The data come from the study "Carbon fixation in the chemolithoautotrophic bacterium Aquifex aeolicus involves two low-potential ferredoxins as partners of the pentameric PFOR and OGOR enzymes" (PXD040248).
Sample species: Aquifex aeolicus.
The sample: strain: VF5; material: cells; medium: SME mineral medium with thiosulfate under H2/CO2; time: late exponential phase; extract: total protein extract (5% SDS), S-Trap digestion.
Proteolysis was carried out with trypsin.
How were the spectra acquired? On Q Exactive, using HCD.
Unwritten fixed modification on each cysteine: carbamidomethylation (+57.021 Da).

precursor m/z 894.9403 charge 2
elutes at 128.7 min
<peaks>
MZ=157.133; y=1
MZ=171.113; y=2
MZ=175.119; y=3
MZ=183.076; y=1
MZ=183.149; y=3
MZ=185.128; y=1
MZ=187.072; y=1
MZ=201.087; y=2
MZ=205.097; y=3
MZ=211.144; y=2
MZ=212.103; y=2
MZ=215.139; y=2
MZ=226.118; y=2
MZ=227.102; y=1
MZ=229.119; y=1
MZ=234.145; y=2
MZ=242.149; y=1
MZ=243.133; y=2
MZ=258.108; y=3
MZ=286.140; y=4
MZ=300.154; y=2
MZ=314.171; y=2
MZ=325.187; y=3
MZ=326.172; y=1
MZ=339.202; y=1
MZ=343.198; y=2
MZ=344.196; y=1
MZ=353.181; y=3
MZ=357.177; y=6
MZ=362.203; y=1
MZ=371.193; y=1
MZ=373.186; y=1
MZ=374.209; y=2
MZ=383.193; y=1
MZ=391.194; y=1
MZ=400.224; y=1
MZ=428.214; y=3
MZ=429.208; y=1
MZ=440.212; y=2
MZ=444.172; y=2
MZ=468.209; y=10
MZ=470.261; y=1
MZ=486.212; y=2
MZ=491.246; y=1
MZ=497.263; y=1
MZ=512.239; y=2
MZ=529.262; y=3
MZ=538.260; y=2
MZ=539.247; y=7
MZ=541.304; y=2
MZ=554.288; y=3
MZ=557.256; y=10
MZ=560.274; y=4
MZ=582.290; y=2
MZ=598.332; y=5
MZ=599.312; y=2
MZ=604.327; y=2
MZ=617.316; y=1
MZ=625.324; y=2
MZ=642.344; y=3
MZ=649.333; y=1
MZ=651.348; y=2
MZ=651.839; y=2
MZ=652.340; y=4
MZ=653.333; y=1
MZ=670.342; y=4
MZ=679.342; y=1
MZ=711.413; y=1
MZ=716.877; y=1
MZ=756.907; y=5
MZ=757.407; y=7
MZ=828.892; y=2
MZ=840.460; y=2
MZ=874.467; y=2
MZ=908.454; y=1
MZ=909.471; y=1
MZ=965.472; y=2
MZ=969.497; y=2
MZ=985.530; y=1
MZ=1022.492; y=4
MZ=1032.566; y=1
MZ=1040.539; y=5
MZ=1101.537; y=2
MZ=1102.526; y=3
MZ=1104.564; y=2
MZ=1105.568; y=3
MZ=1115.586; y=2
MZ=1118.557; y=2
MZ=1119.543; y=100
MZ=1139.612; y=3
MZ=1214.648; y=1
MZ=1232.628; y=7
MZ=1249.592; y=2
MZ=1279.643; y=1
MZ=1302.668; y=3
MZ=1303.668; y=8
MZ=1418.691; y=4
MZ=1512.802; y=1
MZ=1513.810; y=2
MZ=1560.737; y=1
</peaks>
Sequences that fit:
* EAGLDALPGGGAEIFSER [99%]
Error: -1.6 ppm
Bond coverage: 13 of 17
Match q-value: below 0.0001
Protein match: Aminodeoxyfutalosine synthase (mqnE, O66888)
Protein positions: 177-194
Taxon: Aquifex aeolicus
Residues whose order the peaks leave open: E1-A2, G11-E13, S16-E17
Identified fragments: 157.133: int AL-CO | 171.113: int GL | 175.119: y1 | 183.076: b2-H2O | 183.149: int LP-CO | 185.128: int AL | 187.072: int DA | 201.087: b2 | 211.144: int LP | 212.103: int PGG | 215.139: int EI-CO | 229.119: int LD | 242.149: int AGL | 243.133: int EI | 258.108: b3 | 286.140: int GLD | 300.154: int LDA | 314.171: int AEI | 325.187: int LPGG | 339.202: int ALPG | 343.198: a4 | 353.181: b4-H2O | 357.177: int AGLD | 371.193: b4 | 373.186: y3-H2O | 391.194: y3 | 468.209: b5-H2O | 529.262: a6 | 538.260: y4 | 539.247: b6-H2O | 557.256: b6 | 560.274: y11++ | 642.344: a7 | 651.348: y5 | 652.340: y13++ | 670.342: b7 | 908.454: y8 | 965.472: y9 | 1022.492: y10 | 1101.537: y11-H2O | 1102.526: y11-NH3 | 1119.543: y11 | 1232.628: y12 | 1303.668: y13 | 1418.691: y14
Probably co-isolated: FGAPIYVAEHVLEQSK, 2+, precursor 894.47. Ions: 205.097: b2 | 234.145: y2 | 362.203: y3 | 491.246: y4 | 604.327: y5 | 649.333: b6 | 840.460: y7 | 969.497: y8 | 1040.539: y9 | 1139.612: y10 | 1302.668: y11 | 1512.802: y13